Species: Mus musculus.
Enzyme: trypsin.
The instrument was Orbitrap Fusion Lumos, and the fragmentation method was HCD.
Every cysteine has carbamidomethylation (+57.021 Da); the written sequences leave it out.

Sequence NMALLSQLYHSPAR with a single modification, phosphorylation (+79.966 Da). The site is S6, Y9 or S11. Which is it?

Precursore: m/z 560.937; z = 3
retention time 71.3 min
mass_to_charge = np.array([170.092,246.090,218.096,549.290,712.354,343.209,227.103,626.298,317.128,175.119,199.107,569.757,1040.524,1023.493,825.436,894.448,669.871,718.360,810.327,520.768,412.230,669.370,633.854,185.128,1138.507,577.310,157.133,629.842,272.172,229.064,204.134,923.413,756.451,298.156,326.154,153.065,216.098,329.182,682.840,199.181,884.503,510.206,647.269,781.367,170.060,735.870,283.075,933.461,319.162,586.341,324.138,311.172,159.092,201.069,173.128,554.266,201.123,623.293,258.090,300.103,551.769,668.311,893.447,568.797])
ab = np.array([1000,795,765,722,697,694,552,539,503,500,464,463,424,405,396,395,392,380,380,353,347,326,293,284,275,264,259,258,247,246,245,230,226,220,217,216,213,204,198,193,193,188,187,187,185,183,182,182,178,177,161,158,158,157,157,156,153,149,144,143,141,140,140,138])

The answer is S11, corresponding to NMALLSQLYHS[Phospho]PAR. What is seen for y5++ at 324.138, y4+ at 510.206 and y5+ at 647.269 fits S11 and does not fit Y9. The ions y4+ at 510.206, y6+ at 810.327 and y7+ at 923.413 fit S11 and not S6.

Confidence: almost certain
Identified fragments: 246.090 is b2+; 218.096 is a2+; 549.290 is y5-H3PO4+; 712.354 is y6-H3PO4+; 343.209 is y3+; 626.298 is y10++; 317.128 is b3+; 175.119 is y1+; 569.757 is y9++; 1040.524 is y9-H3PO4+; 825.436 is y7-H3PO4+; 669.871 is y12-H3PO4++ 13C; 718.360 is y12++; 810.327 is y6+; 520.768 is y9-H3PO4++; 412.230 is y4-H3PO4+; 669.370 is y12-H3PO4++; 633.854 is y11-H3PO4++; 185.128 is int. AL; 1138.507 is y9+; 577.310 is y10-H3PO4++; 157.133 is int. AL-CO; 229.064 is b2-NH3+; 923.413 is y7+; 216.098 is int. SQ; 329.182 is int. LSQ; 682.840 is y11++; 510.206 is y4+; 647.269 is y5+; 324.138 is y5++; 311.172 is int. LSQ-H2O; 173.128 is int. LS-CO; 201.123 is int. LS; 300.103 is b3-NH3+